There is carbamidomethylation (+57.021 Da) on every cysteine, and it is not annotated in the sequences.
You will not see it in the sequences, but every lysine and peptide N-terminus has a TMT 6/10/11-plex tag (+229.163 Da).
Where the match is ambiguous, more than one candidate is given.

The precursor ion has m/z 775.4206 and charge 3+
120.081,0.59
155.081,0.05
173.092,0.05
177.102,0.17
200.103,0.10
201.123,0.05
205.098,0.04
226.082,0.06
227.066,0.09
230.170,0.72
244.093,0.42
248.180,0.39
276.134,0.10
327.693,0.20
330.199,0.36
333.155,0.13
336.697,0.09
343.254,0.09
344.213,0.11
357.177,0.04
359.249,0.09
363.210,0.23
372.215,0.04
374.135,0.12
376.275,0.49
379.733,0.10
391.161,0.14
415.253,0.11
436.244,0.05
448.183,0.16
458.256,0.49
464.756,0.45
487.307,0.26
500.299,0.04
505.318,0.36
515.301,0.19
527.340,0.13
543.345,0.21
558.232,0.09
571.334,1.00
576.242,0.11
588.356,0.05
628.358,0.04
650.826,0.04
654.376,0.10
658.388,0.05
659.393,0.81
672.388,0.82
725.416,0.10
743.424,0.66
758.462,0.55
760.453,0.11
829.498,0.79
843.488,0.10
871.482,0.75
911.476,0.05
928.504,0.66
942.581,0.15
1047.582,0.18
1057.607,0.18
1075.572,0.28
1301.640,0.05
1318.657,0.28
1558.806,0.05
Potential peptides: {"NNITAQGFQDIAVAM(ox)EK": "very likely"}
Mods: oxidation on M15 | Theoretical neutral mass: 2323.2248 Da | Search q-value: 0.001 | Source protein: F-actin-uncapping protein LRRC16A (CARMIL1, Q5VZK9) | Residues: 609-625 | Species: Homo sapiens | Measured neutral mass: 2323.240 Da | Residues whose order the peaks leave open: Q9-D10, I11-M15
Peak identities:
mz,ion
571.334,b3
672.388,b4
659.393,y4-CH4SO
829.498,y6-CH4SO
871.482,b6
230.170,whole tag
743.424,b5
928.504,b7
120.081,immonium F
758.462,y5-CH4SO
376.275,y1
458.256,b2
244.093,int. QD
505.318,y2
1075.572,b8
1318.657,b10
487.307,y2-H2O
543.345,a3
1057.607,y8-CH4SO
1047.582,a8
177.102,int. GF-CO
448.183,int. GFQD
942.581,y7-CH4SO
391.161,int. FQD
333.155,int. QGF
344.213,b1
654.376,b4-H2O
725.416,b5-H2O
276.134,int. FQ
200.103,int. AQ
843.488,a6
359.249,y1-NH3
588.356,y3-CH4SO
155.081,int. TA-H2O
173.092,int. TA
911.476,b7-NH3
1301.640,b10-NH3
205.098,int. GF
357.177,int. QDI

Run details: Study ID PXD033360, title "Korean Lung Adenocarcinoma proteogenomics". The specimen is from Homo sapiens. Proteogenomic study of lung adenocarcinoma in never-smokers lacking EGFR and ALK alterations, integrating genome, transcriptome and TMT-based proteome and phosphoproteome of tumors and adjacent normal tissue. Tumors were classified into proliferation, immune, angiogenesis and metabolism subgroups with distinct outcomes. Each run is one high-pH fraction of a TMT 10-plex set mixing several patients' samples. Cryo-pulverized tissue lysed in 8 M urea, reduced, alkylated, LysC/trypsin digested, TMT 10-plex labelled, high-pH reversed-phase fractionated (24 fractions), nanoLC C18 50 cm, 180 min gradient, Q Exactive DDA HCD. The sample: material: lung tissue; clinical group: never-smoker lung adenocarcinoma without EGFR or ALK alteration; extract: tryptic peptides, high-pH reversed-phase fraction, global proteome; fraction: 20. Proteolysis: trypsin. The instrument was Q Exactive, and the fragmentation method was HCD.